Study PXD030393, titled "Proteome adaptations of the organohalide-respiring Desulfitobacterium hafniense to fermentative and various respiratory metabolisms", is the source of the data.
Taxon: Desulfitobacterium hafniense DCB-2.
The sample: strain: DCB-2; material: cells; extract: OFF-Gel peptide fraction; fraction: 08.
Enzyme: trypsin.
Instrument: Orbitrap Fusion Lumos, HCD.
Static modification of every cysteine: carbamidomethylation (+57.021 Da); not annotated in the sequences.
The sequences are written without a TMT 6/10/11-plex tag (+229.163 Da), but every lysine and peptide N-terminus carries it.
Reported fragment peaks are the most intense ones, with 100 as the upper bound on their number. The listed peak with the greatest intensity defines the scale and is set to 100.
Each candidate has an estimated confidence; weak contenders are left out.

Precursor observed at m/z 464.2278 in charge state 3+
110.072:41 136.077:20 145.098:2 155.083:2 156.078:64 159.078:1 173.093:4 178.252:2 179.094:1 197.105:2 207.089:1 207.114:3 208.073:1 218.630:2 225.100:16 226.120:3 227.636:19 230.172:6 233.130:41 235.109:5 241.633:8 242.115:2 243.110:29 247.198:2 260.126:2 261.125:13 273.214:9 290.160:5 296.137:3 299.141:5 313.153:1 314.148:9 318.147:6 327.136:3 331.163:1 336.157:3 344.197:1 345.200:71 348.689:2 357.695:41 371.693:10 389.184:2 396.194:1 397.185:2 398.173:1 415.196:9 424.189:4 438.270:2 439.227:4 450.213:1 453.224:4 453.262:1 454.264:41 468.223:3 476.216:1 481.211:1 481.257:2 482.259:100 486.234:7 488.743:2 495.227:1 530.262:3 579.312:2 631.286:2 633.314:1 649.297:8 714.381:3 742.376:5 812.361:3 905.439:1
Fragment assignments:
110.072 H immonium
136.077 Y immonium
145.098 int AT-CO
155.083 int AT-H2O
156.078 y1
159.078 int AS
173.093 int AT
207.114 int YA-CO
225.100 y2-H2O
230.172 intact tag
233.130 int PY-CO
235.109 int YA
241.633 b2 2+
242.115 int TAS-H2O
243.110 y2
260.126 int TAS
261.125 int PY
290.160 b3 2+
296.137 y3-H2O
299.141 int YY-CO
314.148 y3
318.147 int YAT-H2O
327.136 int YY
331.163 int ATAS
336.157 int YAT
345.200 b1
371.693 b4 2+
397.185 y4-H2O
398.173 int YYA
415.196 y4
424.189 int PYY
453.224 b5 2+
454.264 a2
468.223 y5-H2O
482.259 b2
486.234 y5
488.743 b6 2+
495.227 int PYYA
530.262 b7-H2O 2+
579.312 b3
631.286 y6-H2O
649.297 y6
714.381 a4
742.376 b4
812.361 y7
905.439 b5
Putative IDs:
- DHPYYATASH (prob. 99%)
PTMs: only the fixed ones
Elemental formula: C60[13C]4H88N15[15N]O19
Mass error: +7.1 ppm
Matched intensity: 85%
Bonds covered: 9 of 9
Source protein: Phosphoribulokinase/uridine kinase (Dhaf_3054, B8G016)
Location: 422-431
Precursor neutral mass: 1389.662 Da
Peptide ends: one end was not made by the enzyme